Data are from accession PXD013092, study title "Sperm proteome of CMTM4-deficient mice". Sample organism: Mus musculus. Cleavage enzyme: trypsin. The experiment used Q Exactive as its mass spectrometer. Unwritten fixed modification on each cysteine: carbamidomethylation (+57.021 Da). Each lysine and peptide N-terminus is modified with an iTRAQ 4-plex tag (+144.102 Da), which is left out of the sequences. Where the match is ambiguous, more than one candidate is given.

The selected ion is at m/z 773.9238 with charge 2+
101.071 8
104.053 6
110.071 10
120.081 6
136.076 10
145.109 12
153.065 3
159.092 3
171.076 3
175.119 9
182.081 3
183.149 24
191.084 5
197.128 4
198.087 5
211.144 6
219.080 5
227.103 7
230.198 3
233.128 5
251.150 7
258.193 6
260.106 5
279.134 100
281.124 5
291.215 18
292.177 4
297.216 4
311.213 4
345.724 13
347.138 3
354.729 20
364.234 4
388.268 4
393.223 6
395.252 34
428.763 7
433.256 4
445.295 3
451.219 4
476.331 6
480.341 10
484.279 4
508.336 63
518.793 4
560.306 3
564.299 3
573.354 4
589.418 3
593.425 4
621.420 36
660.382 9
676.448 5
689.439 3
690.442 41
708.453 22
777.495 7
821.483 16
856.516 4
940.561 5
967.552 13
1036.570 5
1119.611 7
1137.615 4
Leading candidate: IHLISMQSTIPY (0.99)
PTMs: only the fixed ones
Intensity explained: 70%
Backbone bonds with an ion: 8 of 11
Taxon: Mus musculus
Termini: one end was not made by the enzyme
Fragment annotation:
101.07 → immonium Q
104.05 → immonium M
110.07 → immonium H
136.08 → immonium Y
145.11 → whole tag
182.08 → y1+
183.15 → internal IP-CO
191.08 → internal SM-CO
211.14 → internal IP
219.08 → internal SM
230.20 → a1+
251.15 → internal HL
258.19 → b1+
260.11 → internal MQ
279.13 → y2+
347.14 → internal SMQ
364.23 → internal HLI
395.25 → b2+
480.34 → a3+
484.28 → b7++
508.34 → b3+
518.79 → b8-H2O++
593.43 → a4+
621.42 → b4+
690.44 → b5-H2O+
708.45 → b5+
821.48 → b6-H2O+
967.55 → b7+
1036.57 → b8-H2O+
1137.62 → b9-H2O+